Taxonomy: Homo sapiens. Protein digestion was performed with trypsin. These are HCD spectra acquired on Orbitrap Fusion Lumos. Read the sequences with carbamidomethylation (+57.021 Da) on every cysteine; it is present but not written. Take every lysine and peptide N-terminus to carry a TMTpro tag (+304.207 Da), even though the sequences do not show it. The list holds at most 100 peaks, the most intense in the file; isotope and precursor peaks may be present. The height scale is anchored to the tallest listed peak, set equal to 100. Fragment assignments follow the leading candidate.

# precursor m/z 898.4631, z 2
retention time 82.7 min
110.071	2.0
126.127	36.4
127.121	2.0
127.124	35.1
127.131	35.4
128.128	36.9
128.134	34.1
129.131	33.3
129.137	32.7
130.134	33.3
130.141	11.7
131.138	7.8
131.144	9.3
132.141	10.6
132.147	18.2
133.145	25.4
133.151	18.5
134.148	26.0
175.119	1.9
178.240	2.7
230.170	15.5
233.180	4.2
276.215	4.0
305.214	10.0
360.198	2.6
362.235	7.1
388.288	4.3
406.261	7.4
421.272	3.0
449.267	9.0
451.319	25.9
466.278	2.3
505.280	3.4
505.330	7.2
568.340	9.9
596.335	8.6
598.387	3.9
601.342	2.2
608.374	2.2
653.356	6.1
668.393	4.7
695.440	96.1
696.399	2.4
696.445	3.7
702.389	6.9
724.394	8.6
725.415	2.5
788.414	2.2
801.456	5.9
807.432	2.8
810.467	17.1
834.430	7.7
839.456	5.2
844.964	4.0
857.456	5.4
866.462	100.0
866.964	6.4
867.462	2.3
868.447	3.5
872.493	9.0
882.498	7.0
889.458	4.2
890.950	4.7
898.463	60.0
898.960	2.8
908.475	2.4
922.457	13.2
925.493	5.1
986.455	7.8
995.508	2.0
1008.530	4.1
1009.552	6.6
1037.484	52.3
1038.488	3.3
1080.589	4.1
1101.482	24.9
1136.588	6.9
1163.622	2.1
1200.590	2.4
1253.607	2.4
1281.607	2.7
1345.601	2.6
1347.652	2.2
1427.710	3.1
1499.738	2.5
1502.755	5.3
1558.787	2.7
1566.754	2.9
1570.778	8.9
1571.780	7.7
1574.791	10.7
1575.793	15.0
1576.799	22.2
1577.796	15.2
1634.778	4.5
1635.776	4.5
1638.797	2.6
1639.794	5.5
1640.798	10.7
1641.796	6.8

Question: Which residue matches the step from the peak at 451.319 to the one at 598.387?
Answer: The gap comes to 147.068. The residue that fits is phenylalanine (F), residue mass 147.068.

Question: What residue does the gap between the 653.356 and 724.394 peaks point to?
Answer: Observed 71.038, residue mass 71.037, matched to alanine (A).

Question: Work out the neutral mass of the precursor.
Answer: From (m/z − 1.00728) × 2 we get 1794.912 Da.

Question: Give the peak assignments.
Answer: 451.319 [y1+]; 598.387 [y2+]; 695.440 [y3+]; 810.467 [y4+]; 925.493 [y5+]; 1200.590 [y8+]; 1347.652 [y9+]; 362.235 [b1+]; 449.267 [b2+]; 596.335 [b3+]; 653.356 [b4+]; 724.394 [b5+]; 986.455 [b7+]; 1101.482 [b8+]; 1345.601 [b10+]; 908.475 [y5-NH3+]; 1008.530 [y6-CH4SO+]; 1136.588 [y8-CH4SO+]; 807.432 [b6-CH4SO+]; 922.457 [b7-CH4SO+]; 1037.484 [b8-CH4SO+]; 1281.607 [b10-CH4SO+]; 421.272 [a2+]; 568.340 [a3+]; 696.399 [a5+]; 866.462 [p-CH4SO++]; 889.458 [p-H2O++]; 898.463 [p++]; 305.214 [cleaved tag]; 126.127 [reporter ion]; 127.121 [reporter ion]; 127.124 [reporter ion]; 127.131 [reporter ion]; 128.128 [reporter ion]; 128.134 [reporter ion]; 129.131 [reporter ion]; 129.137 [reporter ion]; 130.134 [reporter ion]; 130.141 [reporter ion]; 131.138 [reporter ion]; 131.144 [reporter ion]; 132.141 [reporter ion]; 132.147 [reporter ion]; 133.145 [reporter ion]; 133.151 [reporter ion]; 134.148 [reporter ion]; 696.445 [y3+ isotope]; 866.964 [p-CH4SO++ isotope]; 867.462 [p-CH4SO++ 2nd isotope]; 898.960 [p++ isotope]; 1038.488 [b8-CH4SO+ isotope]

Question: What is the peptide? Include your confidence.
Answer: GSFGAM[Oxidation]DDPFK, confident, 99%